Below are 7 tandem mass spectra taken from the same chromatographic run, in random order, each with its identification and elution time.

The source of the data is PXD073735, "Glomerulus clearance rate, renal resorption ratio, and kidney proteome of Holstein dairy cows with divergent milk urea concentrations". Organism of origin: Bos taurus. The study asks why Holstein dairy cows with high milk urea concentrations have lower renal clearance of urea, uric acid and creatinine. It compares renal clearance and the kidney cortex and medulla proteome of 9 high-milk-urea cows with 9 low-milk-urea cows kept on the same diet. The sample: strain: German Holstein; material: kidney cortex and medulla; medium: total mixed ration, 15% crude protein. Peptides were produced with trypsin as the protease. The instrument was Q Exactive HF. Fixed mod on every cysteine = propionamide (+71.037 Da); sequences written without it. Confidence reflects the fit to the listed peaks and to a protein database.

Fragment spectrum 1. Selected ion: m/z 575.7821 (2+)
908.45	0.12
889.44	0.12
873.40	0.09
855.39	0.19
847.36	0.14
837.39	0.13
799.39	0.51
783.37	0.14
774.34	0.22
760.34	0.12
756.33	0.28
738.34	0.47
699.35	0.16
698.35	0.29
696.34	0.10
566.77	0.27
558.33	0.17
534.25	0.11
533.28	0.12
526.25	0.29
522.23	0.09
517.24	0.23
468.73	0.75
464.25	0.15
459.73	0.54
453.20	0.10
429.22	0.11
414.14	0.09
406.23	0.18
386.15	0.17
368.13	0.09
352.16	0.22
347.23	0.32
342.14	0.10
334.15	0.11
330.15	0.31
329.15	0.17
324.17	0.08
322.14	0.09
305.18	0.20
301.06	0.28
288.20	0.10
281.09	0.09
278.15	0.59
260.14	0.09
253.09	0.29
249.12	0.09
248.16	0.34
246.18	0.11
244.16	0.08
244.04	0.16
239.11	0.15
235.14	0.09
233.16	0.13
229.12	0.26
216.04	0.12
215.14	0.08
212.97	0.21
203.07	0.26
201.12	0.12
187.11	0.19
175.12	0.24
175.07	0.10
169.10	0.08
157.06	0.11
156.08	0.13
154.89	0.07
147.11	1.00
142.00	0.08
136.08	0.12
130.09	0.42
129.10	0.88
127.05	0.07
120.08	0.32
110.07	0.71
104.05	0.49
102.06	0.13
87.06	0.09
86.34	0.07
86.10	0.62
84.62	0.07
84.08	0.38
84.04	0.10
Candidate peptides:
1. VDHTSFSVMK (99%)
Identified fragments:
147.11	y1
278.15	y2
464.25	y4
698.35	y6
799.39	y7
468.73	y8 2+
526.25	y9 2+
352.16	b3
453.20	b4
774.34	b7
873.40	b8
129.10	y1-H2O
130.09	y1-NH3
260.14	y2-H2O
459.73	y8-H2O 2+
517.24	y9-H2O 2+
334.15	b3-H2O
522.23	b5-H2O
756.33	b7-H2O
855.39	b8-H2O
187.11	a2
324.17	a3
566.77	p-H2O 2+
239.11	int(HT)
253.09	int(DH)
322.14	int(SFS)
84.08	imm K-NH3
104.05	imm M
110.07	imm H
120.08	imm F
Recorded at 38.1 min

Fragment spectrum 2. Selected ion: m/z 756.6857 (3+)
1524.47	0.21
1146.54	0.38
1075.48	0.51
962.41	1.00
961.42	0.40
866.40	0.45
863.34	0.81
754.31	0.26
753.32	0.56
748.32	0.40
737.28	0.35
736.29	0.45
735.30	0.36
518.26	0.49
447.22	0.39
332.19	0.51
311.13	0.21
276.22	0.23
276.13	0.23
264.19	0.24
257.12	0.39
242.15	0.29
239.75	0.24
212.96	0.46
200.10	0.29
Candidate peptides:
1. QFYDQALQQAIVDDDAN(+0.98)NAK (95%)
Identified fragments:
332.19	y3
447.22	y4
518.26	y5
748.32	y7
863.34	y8
962.41	y9
1075.48	y10
1146.54	y11
276.13	b2
753.32	b6
866.40	b7
735.30	b6-H2O
736.29	b6-NH3
200.10	int(QA)
242.15	int(LQ)
257.12	int(QQ)
Recorded at 68.1 min

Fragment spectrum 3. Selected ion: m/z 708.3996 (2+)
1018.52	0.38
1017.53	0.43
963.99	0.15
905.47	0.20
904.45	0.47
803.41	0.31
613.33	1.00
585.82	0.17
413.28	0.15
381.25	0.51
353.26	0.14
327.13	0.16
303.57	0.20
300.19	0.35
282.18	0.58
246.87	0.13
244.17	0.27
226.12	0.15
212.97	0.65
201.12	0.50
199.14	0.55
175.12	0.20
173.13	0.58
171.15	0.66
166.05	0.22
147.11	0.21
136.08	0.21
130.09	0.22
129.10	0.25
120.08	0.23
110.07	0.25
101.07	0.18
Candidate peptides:
1. VVTVLTW(+3.99)PGTNPK (90%)
Identified fragments:
147.11	y1
244.17	y2
613.33	y6
803.41	y7
904.45	y8
1017.53	y9
199.14	b2
300.19	b3
129.10	y1-H2O
130.09	y1-NH3
282.18	b3-H2O
381.25	b4-H2O
171.15	a2
173.13	int(VT-CO)
201.12	int(VT)
Recorded at 58.2 min

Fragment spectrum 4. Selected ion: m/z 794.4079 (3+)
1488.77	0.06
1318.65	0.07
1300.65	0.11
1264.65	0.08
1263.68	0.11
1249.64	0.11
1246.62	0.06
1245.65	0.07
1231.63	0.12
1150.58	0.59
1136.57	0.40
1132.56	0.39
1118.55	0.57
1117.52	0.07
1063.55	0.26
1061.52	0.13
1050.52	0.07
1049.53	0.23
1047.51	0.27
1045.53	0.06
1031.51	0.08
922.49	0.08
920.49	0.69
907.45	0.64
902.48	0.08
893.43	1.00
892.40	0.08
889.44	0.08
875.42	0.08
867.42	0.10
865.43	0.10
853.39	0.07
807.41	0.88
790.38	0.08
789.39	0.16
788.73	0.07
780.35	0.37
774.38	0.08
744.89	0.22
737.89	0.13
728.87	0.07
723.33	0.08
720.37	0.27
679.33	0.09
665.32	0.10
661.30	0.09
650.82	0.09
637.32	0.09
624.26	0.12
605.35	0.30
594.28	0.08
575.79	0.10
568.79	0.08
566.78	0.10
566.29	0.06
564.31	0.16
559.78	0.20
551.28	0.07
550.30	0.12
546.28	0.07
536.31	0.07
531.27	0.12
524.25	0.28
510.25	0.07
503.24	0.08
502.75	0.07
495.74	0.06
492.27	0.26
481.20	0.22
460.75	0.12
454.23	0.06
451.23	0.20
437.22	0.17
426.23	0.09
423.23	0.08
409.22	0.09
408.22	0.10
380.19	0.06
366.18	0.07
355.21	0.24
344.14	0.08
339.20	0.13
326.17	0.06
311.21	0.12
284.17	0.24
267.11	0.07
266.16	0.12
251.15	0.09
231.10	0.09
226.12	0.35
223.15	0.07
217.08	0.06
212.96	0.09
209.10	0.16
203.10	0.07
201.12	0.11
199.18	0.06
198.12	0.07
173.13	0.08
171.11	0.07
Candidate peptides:
1. AVEHLDDLPGALSE(+14.02)LSDLHAHK (90%)
Identified fragments:
284.17	y2
355.21	y3
492.27	y4
605.35	y5
720.37	y6
807.41	y7
920.49	y8
460.75	y8 2+
1063.55	y9
1150.58	y10
575.79	y10 2+
1263.68	y11
1488.77	y14
744.89	y14 2+
171.11	b2
437.22	b4
550.30	b5
665.32	b6
780.35	b7
893.43	b8
495.74	b9 2+
1047.51	b10
524.25	b10 2+
1118.55	b11
559.78	b11 2+
1231.63	b12
1318.65	b13
1049.53	b20 2+
266.16	y2-H2O
789.39	y7-H2O
790.38	y7-NH3
902.48	y8-H2O
1045.53	y9-H2O
1132.56	y10-H2O
566.78	y10-H2O 2+
1245.65	y11-H2O
1246.62	y11-NH3
907.45	y17-H2O 2+
875.42	b8-H2O
1300.65	b13-H2O
650.82	b13-H2O 2+
409.22	a4
637.32	a6
865.43	a8
788.73	p-NH3 3+
173.13	int(LS-CO)
201.12	int(LS)
203.10	int(SE(+14.02)-CO)
209.10	int(HA)
223.15	int(HL-CO)
226.12	int(PGA)
231.10	int(SE(+14.02))
251.15	int(HL)
267.11	int(EH)
326.17	int(DLP)
339.20	int(LPGA)
344.14	int(LDD)
366.18	int(VEH)
380.19	int(EHL)
426.23	int(PGALS)
481.20	int(HLDD)
Recorded at 83.1 min

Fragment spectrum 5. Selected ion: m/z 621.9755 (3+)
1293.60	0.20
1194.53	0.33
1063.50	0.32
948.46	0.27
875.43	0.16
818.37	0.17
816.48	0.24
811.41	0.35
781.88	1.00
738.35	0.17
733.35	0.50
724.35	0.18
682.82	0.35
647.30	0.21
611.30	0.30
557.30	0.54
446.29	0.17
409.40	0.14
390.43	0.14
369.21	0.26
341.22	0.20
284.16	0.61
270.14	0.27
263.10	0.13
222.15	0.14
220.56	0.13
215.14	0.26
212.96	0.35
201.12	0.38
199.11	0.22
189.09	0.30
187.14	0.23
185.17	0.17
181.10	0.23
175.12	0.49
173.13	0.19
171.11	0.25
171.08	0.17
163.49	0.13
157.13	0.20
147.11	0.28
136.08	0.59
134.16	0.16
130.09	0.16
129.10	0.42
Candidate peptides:
1. STIPTAVMDHSISAFMR (99%)
Identified fragments:
175.12	y1
611.30	y5
811.41	y7
948.46	y8
1063.50	y9
1194.53	y10
1293.60	y11
647.30	y11 2+
682.82	y12 2+
733.35	y13 2+
781.88	y14 2+
189.09	b2
171.08	b2-H2O
284.16	b3-H2O
171.11	int(AV)
173.13	int(SI-CO)
181.10	int(PT-H2O)
187.14	int(TI-CO)
199.11	int(PT)
201.12	int(SI)
215.14	int(TI)
270.14	int(PTA)
369.21	int(PTAV)
Recorded at 69.5 min

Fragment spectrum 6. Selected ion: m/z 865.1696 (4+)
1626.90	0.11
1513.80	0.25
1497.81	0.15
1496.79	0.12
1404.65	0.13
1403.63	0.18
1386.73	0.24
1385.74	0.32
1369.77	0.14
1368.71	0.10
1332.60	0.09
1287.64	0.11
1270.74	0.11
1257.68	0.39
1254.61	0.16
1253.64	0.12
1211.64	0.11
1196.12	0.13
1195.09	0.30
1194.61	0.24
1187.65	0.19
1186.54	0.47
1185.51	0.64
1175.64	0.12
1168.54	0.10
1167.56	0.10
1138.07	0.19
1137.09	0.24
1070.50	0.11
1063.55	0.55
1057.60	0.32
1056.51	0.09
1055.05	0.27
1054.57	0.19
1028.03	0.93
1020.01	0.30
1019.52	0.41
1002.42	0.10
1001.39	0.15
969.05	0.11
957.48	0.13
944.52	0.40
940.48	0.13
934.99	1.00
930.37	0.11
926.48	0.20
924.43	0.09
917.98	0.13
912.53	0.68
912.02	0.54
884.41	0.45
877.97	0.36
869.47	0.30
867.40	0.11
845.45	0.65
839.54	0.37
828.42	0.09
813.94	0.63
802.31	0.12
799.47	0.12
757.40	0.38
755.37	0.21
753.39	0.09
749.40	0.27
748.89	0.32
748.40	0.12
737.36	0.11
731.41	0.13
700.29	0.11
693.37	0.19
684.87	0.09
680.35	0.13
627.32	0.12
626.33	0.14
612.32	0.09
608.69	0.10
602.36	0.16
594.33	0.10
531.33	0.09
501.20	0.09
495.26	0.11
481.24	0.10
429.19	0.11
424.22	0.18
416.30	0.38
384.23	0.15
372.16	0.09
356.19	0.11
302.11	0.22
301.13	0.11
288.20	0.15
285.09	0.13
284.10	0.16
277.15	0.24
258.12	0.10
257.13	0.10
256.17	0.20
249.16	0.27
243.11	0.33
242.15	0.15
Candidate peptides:
1. AIAQGGQEEWDFAWNQLQQAELVNEADKLR (99%)
Identified fragments:
288.20	y2
416.30	y3
531.33	y4
602.36	y5
731.41	y6
845.45	y7
944.52	y8
1057.60	y9
1257.68	y11
1385.74	y12
693.37	y12 2+
1513.80	y13
757.40	y13 2+
1626.90	y14
813.94	y14 2+
877.97	y15 2+
934.99	y16 2+
1028.03	y17 2+
1063.55	y18 2+
1137.09	y19 2+
1194.61	y20 2+
1287.64	y21 2+
256.17	b3
384.23	b4
626.33	b7
755.37	b8
884.41	b9
1070.50	b10
1185.51	b11
1332.60	b12
1403.63	b13
828.42	y7-NH3
1368.71	y12-NH3
684.87	y12-NH3 2+
748.40	y13-H2O 2+
748.89	y13-NH3 2+
869.47	y15-NH3 2+
926.48	y16-NH3 2+
1019.52	y17-NH3 2+
1055.05	y18-NH3 2+
424.22	b5-NH3
481.24	b6-NH3
737.36	b8-H2O
867.40	b9-NH3
242.15	int(QL)
243.11	int(NQ)
257.13	int(QQ)
258.12	int(AW)
301.13	int(WN)
302.11	int(WD)
356.19	int(NQL)
429.19	int(WNQ)
Recorded at 81.3 min

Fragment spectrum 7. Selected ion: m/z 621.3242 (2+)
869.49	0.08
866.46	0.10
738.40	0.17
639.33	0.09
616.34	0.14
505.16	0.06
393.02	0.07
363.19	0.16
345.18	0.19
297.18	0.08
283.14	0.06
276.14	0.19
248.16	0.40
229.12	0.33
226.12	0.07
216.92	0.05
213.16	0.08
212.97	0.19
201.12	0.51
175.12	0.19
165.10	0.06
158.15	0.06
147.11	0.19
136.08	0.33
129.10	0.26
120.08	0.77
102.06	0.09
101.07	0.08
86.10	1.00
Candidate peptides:
1. DLFQVIYN(+0.98)TK (99%)
Identified fragments:
147.11	y1
248.16	y2
363.19	y3
639.33	y5
738.40	y6
866.46	y7
229.12	b2
129.10	y1-H2O
201.12	a2
213.16	int(VI)
276.14	int(FQ)
86.10	imm L/I
101.07	imm Q
120.08	imm F
136.08	imm Y
Recorded at 76.3 min